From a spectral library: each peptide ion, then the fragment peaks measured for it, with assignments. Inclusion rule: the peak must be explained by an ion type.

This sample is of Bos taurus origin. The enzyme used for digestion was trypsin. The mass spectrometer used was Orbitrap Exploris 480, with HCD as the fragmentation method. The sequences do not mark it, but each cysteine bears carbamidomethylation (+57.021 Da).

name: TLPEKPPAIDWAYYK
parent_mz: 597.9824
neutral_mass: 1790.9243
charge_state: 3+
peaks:
129.102	57 [y1-H2O]
130.086	19 [y1-NH3]
136.076	36 [imm(Y)]
147.113	27 [y1]
187.144	100 [a2]
215.139	16 [b2]
310.176	11 [y2]
612.310	25 [y10++]
730.358	10 [y5]
845.378	13 [y6]
1126.559	12 [y9]
1223.610	36 [y10]
Certainty: 99%